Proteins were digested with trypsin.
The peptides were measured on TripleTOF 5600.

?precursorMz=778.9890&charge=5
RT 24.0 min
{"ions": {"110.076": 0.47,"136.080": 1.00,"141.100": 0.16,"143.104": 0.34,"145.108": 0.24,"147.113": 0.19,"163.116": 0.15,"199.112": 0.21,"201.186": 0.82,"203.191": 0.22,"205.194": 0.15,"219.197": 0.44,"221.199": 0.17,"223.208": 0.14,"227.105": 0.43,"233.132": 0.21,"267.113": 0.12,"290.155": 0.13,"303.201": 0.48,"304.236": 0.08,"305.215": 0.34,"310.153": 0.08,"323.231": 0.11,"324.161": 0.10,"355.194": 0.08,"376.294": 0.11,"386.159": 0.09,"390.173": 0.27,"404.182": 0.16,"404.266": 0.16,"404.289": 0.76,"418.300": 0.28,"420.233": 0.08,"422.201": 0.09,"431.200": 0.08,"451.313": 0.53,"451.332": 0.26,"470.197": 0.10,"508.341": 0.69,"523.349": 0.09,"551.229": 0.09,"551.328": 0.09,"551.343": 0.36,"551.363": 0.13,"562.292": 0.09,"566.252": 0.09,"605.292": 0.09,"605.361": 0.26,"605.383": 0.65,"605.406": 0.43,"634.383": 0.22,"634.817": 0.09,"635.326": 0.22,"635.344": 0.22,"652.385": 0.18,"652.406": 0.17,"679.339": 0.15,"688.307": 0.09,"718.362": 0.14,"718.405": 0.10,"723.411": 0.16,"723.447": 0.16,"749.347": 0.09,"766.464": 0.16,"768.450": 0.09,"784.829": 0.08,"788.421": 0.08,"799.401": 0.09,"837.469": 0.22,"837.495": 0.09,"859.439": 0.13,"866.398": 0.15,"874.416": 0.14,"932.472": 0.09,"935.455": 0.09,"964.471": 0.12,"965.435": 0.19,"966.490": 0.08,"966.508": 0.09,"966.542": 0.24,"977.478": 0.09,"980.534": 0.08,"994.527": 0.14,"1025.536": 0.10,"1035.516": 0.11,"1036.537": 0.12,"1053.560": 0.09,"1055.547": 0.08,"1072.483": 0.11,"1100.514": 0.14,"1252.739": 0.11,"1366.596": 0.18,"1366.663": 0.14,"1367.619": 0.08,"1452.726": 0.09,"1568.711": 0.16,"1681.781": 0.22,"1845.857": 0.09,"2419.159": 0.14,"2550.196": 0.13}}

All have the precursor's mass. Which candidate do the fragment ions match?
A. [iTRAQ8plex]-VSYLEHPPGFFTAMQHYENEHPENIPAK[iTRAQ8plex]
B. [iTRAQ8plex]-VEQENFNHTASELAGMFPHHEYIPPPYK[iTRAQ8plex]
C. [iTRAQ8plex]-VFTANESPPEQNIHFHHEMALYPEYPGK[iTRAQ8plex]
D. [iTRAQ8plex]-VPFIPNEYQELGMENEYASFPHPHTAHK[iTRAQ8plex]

C fits best. b and y ions matched in the spectrum: 2 for A, 3 for B, 17 for C and 3 for D.

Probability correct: 0.99
Fragment ions: {"303.201": "y3^2+", "404.289": "b1", "451.313": "y1", "508.341": "y2", "523.349": "a2", "551.229": "int. FHHE", "551.343": "b2", "566.252": "int. PPEQN", "605.383": "y3", "634.383": "b3-18", "652.406": "b3", "679.339": "int. PPEQNI", "718.362": "b16^3+", "723.447": "b4", "768.450": "y4", "837.469": "b5", "874.416": "b20^3+", "966.490": "b22^3+", "966.508": "b6", "994.527": "y6", "1035.516": "b7-18", "1036.537": "b7-17", "1053.560": "b7", "2419.159": "b18", "2550.196": "b19"}